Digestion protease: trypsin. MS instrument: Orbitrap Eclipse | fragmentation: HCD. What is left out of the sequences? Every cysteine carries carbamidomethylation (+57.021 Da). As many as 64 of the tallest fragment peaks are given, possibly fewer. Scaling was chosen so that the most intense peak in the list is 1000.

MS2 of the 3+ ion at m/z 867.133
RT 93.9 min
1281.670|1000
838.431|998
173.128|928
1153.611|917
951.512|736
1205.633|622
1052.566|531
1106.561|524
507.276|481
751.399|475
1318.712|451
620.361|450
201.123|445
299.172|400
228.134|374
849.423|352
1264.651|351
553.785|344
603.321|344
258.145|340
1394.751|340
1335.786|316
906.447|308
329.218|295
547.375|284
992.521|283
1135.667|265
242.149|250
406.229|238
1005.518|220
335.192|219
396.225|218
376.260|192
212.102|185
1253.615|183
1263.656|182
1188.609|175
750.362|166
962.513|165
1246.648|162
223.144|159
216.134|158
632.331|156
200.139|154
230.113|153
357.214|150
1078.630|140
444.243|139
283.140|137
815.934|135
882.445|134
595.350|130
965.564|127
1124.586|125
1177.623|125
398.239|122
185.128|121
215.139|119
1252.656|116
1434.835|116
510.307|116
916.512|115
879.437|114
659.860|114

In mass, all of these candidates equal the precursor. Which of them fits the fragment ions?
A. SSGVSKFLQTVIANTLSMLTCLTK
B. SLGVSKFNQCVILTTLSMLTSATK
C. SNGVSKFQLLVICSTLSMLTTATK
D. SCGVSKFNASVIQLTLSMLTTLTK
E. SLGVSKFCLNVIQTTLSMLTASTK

E, peptide SLGVSKFCLNVIQTTLSMLTASTK. How many b and y ions match? 3 for A, 12 for B, 1 for C, 0 for D and 23 for E.

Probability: 99%
Ions assigned:
ion	m/z
y12+	1281.670
y8+	838.431
a2+	173.128
y11+	1153.611
y9+	951.512
b11+	1205.633
y10+	1052.566
b10+	1106.561
y5+	507.276
y7+	751.399
b12+	1318.712
y6+	620.361
b2+	201.123
LN internal	228.134
y12-NH3+	1264.651
b10++	553.785
b11++	603.321
b3+	258.145
y13+	1394.751
a4+	329.218
b9+	992.521
IQ internal	242.149
y4+	406.229
y18-H2O++	1005.518
y3+	335.192
QT-H2O internal	212.102
y12-H2O+	1263.656
b11-NH3+	1188.609
SK internal	216.134
y12-H2O++	632.331
LN-CO internal	200.139
QT internal	230.113
b4+	357.214
b5+	444.243
b15-H2O++	815.934
b21-NH3++	1124.586
TL internal	215.139
b8+	879.437
b12++	659.860